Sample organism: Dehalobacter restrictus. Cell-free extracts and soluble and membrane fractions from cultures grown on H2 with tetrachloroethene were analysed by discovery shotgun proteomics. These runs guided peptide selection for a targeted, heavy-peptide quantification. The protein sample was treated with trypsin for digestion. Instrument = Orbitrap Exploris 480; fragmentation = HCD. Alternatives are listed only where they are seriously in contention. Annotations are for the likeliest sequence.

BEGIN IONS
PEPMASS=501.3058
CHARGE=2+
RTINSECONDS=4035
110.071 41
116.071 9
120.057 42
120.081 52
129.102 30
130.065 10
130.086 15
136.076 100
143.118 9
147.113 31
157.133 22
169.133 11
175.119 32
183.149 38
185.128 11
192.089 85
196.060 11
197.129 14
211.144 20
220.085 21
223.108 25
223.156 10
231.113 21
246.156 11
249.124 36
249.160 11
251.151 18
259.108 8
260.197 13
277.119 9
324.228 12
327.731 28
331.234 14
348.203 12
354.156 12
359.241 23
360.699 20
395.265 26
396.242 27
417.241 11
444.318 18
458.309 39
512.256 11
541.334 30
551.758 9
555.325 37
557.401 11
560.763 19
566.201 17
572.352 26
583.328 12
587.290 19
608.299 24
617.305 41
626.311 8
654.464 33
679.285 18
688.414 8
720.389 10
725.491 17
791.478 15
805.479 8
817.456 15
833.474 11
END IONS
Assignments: 120.081: immonium F, 129.102: y1-H2O, 130.086: y1-NH3, 147.113: y1, 249.124: a2, 259.108: b2-H2O, 260.197: y2, 277.119: b2, 324.228: PLL internal, 327.731: y6^2+, 331.234: y3, 395.265: APLL internal, 444.318: y4, 557.401: y5, 725.491: y7
Top hit: EFAPLLAIK
Confidence in the match: 0.99
Chemical formula: C49H80N10O12 | Protein: AAA family ATPase (GQ588_00660, A0A857DG77) | Protein's organism: Dehalobacter restrictus | Observed mass: 1000.597 Da | Order taken from the database: E1-F2